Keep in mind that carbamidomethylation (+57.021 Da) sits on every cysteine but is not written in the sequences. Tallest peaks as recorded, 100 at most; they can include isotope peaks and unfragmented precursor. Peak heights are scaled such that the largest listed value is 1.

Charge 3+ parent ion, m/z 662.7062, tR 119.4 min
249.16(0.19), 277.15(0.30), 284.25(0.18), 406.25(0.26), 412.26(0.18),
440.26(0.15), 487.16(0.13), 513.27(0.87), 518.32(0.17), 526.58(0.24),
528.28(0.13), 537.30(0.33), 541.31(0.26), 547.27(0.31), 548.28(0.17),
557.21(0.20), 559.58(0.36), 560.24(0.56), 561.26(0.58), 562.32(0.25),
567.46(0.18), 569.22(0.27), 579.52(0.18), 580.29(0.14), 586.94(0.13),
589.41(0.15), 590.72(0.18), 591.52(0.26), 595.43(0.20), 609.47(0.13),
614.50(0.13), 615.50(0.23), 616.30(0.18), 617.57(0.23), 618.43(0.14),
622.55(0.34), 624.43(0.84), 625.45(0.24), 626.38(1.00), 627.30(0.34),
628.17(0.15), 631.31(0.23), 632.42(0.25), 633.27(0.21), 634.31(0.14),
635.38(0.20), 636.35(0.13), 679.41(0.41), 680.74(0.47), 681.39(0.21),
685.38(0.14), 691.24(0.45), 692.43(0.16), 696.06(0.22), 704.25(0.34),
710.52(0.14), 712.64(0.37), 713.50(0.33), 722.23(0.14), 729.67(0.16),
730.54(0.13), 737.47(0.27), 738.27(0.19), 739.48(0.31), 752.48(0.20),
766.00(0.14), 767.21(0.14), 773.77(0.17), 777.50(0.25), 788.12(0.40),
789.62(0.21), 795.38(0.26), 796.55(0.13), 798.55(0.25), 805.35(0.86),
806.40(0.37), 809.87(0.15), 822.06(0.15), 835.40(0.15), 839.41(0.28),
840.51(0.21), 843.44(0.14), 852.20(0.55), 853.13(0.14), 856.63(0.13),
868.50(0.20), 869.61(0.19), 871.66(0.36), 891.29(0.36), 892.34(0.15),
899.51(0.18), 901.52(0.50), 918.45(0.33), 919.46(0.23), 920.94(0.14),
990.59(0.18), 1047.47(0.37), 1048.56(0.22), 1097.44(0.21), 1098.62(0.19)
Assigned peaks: 284.25 = y2 | 412.26 = y3 | 513.27 = y4 | 560.24 = b10(2+) | 624.43 = b11(2+) | 626.38 = y5 | 627.30 = y5+i | 679.41 = b6 | 680.74 = b12(2+) | 737.47 = b13(2+) | 739.48 = y6 | 788.12 = b14(2+) | 852.20 = b15(2+) | 868.50 = y7 | 891.29 = b8 | 892.34 = b8+i | 901.52 = b16(2+) | 990.59 = b9
Likeliest peptide: NSLK(+8.01)DLPDVQELITQVR(+10.01)
Estimated probability: 0.99
Elemental formula: C73[13C]12H146N18[15N]6O29 | Calculated mass: 1985.0912 Da | Precursor mass error: +2.8 ppm | Intensity explained: 30% | Protein match: Signal recognition particle subunit SRP68 (SRP68, Q9UHB9) | Residues: 505-521 | Species: Homo sapiens | Order not fixed by the main ion series: N1-L6, P7-D8

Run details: Species of origin: Homo sapiens. Experimental condition: strain: RPE-1; material: cell lysate; extract: GFP nanotrap immunoprecipitation; silac channels: GFP (light), GFP-SNX3 (medium), GFP-SNX12 (heavy). Cleaved with trypsin. The instrument was LTQ Orbitrap Velos, and the fragmentation method was CID. Fragment tolerance: 0.5 m/z.